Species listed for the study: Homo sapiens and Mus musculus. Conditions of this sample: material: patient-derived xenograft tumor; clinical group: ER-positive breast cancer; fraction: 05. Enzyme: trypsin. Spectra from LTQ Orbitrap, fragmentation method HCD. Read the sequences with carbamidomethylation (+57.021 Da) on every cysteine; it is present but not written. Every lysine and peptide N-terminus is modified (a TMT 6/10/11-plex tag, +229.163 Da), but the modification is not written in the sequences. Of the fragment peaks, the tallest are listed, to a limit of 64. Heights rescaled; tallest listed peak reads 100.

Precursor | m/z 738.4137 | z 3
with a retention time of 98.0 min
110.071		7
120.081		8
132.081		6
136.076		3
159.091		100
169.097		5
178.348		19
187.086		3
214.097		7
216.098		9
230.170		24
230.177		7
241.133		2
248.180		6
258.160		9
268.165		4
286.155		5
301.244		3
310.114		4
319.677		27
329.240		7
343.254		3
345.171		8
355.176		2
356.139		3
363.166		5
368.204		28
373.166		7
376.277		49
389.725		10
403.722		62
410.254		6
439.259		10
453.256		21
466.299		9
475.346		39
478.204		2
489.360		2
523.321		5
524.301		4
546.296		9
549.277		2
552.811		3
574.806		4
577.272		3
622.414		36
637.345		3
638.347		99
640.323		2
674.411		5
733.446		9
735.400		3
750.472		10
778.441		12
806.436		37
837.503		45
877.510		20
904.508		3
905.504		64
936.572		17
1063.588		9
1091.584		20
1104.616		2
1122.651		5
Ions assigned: 376.277: y1 | 475.346: y2 | 622.414: y3 | 750.472: y4 | 837.503: y5 | 936.572: y6 | 1122.651: y7 | 329.240: b1 | 466.299: b2 | 523.321: b3 | 638.347: b4 | 319.677: b4++ | 735.400: b5 | 368.204: b5++ | 806.436: b6 | 403.722: b6++ | 905.504: b7 | 453.256: b7++ | 1091.584: b8 | 546.296: b8++ | 733.446: y4-NH3 | 410.254: y5-H2O++ | 301.244: a1 | 778.441: a6 | 877.510: a7 | 1063.588: a8 | 169.097: internal PA | 216.098: internal SQ | 258.160: internal VW-CO | 268.165: internal PAV | 286.155: internal VW | 310.114: internal HGD | 345.171: internal WW-CO | 363.166: internal SQF | 373.166: internal WW | 640.323: internal PAVWW | 110.071: imm. H | 120.081: imm. F | 159.091: imm. W | 230.170: tag ion
Peptide matches:
1) VHGDPAVWWVSQFVK (prob. 0.99)
Modified residues: only the fixed ones; Calculated mass: 2212.2199 Da; Intensity explained: 88%; Bond coverage: 14 of 14; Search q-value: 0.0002; Observed mass: 2212.219 Da; Order not fixed by the main ion series: none